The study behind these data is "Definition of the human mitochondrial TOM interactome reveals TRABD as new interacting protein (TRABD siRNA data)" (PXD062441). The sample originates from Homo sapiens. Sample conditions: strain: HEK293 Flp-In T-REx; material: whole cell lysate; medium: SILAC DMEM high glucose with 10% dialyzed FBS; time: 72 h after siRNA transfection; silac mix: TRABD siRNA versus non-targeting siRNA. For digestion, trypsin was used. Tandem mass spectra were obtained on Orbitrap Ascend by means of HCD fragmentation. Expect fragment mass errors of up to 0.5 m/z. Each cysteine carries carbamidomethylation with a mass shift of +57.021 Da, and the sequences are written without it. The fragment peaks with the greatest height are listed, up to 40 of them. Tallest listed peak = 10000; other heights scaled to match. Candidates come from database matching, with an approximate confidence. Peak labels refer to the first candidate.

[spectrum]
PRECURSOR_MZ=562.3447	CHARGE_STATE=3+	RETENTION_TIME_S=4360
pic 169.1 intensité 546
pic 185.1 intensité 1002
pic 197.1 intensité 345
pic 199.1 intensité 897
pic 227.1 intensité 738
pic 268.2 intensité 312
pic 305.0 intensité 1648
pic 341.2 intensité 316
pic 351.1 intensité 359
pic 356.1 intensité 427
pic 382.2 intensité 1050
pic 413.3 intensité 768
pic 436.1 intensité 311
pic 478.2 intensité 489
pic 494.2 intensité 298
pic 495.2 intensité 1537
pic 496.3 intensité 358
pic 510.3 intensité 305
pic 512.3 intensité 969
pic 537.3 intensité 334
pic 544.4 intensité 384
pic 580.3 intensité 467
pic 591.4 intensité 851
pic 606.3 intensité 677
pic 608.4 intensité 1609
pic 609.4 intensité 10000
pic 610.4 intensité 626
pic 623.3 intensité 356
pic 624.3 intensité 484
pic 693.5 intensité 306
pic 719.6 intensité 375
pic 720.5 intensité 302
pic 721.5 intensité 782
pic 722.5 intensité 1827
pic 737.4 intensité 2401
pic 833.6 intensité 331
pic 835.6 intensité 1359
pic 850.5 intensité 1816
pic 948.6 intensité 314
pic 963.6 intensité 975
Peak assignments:
185.1	y1+
413.3	y3+
512.3	y4+
609.4	y5+
722.5	y6+
835.6	y7+
948.6	y8+
227.1	b2+
356.1	b3+
510.3	b5+
623.3	b6+
737.4	b7+
850.5	b8+
963.6	b9+
693.5	b13++
495.2	y4-NH3+
591.4	y5-H2O+
608.4	y11-NH3++ or y11-H2O++
496.3	y4-NH3+ isotope
610.4	y5+ isotope
ID: ILEPGLNILIPVLDR[Label:13C(6)15N(4)] (prob. 0.99)
Modified residues: a heavy SILAC label on R15
Error: -2.4 ppm
Share of listed intensity explained: 73%
Bonds covered: 12 of 14
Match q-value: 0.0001
Source protein: Stomatin-like protein 2, mitochondrial (STOML2, Q9UJZ1)
Neutral mass: 1684.012 Da
Residues the ladder does not order: P4-G5